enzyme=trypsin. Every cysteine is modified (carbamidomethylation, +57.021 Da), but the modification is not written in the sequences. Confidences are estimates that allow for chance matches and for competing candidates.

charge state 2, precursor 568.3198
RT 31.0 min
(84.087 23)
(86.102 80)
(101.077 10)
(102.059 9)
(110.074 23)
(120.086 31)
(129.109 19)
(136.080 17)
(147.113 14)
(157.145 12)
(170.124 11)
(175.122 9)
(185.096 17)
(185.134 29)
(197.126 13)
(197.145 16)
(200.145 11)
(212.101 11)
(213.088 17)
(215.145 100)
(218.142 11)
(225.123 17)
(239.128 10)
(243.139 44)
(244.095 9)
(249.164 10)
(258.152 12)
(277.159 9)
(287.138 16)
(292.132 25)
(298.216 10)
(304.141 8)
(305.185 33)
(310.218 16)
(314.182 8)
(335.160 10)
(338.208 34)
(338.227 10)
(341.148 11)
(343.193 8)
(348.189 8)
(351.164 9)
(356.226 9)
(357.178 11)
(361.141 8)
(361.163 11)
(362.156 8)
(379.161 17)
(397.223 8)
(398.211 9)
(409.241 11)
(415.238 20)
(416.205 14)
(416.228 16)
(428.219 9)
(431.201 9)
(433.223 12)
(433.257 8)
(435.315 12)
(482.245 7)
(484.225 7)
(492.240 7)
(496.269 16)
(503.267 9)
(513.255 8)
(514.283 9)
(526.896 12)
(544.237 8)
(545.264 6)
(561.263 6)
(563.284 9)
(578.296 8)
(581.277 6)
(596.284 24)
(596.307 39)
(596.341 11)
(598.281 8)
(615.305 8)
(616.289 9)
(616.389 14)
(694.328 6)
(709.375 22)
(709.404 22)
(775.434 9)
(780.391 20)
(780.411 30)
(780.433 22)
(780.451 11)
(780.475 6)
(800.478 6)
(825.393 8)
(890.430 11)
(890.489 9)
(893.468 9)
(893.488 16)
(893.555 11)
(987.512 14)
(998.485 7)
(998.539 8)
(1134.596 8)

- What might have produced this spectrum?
  ELIALYQSAK
Est. probability: 0.99

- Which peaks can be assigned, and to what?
  a1: 102.06
Imm-Y: 136.08
y1: 147.11
a2: 215.15
y2: 218.14
b2-H2O: 225.12
b2: 243.14
internal-QSA: 287.14
internal-LIA: 298.22
y3: 305.19
b3-H2O: 338.21
internal-ALY: 348.19
b3: 356.23
internal-YQS: 379.16
b4-H2O: 409.24
y4-H2O: 415.24
y4-NH3: 416.21
y4: 433.26
y5-H2O: 578.30
y5: 596.31
y6: 709.38
y7: 780.43
y8: 893.49

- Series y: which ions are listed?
  y1, y2, y3, y4, y5, y6, y7 and y8.